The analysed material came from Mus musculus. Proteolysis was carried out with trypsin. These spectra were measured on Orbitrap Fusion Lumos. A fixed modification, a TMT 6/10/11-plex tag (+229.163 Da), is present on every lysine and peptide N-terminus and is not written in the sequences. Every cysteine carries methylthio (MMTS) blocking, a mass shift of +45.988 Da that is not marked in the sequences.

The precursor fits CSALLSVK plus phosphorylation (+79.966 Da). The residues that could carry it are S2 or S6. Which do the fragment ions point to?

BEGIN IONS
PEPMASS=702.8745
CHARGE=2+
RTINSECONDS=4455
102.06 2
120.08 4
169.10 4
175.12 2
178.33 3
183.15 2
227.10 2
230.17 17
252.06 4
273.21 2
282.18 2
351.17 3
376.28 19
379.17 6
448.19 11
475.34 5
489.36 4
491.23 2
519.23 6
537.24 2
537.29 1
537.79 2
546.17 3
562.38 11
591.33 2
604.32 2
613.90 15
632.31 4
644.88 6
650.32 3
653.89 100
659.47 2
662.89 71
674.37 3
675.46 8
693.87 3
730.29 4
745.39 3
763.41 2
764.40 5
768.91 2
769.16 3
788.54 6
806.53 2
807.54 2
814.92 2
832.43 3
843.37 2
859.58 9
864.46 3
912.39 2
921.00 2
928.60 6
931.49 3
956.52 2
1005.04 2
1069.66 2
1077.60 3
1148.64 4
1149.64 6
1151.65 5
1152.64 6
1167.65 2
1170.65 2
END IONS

The modification is on S2: CS[Phospho]ALLSVK. y3 at 562.38, y4 at 675.46 and y6 at 859.58 will fit S2 but will not fit S6.

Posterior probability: 99%
Matched peaks:
* 230.17 = cleaved tag
* 351.17 = a1
* 376.28 = y1
* 379.17 = b1
* 448.19 = b2-H3PO4
* 475.34 = y2
* 519.23 = b3-H3PO4
* 546.17 = b2
* 562.38 = y3
* 632.31 = b4-H3PO4
* 653.89 = precursor-H3PO4++
* 675.46 = y4
* 693.87 = precursor-H2O++
* 730.29 = b4
* 745.39 = b5-H3PO4
* 788.54 = y5
* 832.43 = b6-H3PO4
* 843.37 = b5
* 859.58 = y6
* 912.39 = b6-H2O
* 928.60 = y7-H3PO4
* 931.49 = b7-H3PO4